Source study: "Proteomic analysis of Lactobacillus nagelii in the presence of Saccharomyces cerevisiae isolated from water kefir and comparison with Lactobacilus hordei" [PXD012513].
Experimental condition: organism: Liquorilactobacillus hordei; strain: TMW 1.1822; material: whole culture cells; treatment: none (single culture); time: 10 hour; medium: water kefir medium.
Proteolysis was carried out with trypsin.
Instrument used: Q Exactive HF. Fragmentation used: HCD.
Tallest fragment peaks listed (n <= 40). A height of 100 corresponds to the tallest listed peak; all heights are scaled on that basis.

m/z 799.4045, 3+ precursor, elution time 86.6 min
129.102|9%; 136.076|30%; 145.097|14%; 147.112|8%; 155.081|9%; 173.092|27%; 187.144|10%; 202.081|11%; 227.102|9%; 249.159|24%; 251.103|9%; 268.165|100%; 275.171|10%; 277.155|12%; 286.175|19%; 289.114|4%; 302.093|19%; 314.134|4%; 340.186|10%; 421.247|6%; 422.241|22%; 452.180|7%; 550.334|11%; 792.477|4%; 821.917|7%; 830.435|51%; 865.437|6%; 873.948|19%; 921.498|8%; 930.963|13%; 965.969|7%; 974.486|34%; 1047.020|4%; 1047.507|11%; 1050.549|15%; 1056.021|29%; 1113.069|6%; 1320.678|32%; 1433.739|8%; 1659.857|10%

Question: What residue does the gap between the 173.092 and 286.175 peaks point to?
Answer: A difference of 113.083 is observed; it matches leucine or isoleucine (L/I), residue mass 113.084.

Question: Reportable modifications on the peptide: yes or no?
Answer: No modification to report.

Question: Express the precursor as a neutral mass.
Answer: (m/z − 1.00728) × 3 = 2395.192 Da.

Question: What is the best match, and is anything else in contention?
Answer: ATIYSNSPEIGNVEEELKFQK (prob. 0.99)

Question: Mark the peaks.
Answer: y1-18 (129.102) | Imm-Y (136.076) | a2 (145.097) | y1 (147.112) | b2-18 (155.081) | b2 (173.092) | SN internal (202.081) | PE internal (227.102) | IY-28 internal (249.159) | YS internal (251.103) | b3-18 (268.165) | y2 (275.171) | IY internal (277.155) | b3 (286.175) | SNS internal (289.114) | SPE internal (314.134) | PEI internal (340.186) | y3 (422.241) | YSNS internal (452.180) | y4 (550.334) | y14-17^2+ (821.917) | y14^2+ (830.435) | y15-17^2+ (865.437) | y15^2+ (873.948) | y7 (921.498) | y16^2+ (930.963) | y17-17^2+ (965.969) | y17^2+ (974.486) | y18-18^2+ (1047.020) | y18-17^2+ (1047.507) | y8 (1050.549) | y18^2+ (1056.021) | y11 (1320.678) | y14 (1659.857)

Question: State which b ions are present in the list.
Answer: b2 and b3.

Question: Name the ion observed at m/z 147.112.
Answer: It is y1 at m/z 147.112: the last residue (K), charge 1+.

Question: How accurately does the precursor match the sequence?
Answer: m/z (calc) = 799.4042; error = +0.4 ppm.

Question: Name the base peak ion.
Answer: m/z: 268.165 | Ion: b3-18 | Description: the first 3 residues (ATI), charge 1+ after loss of water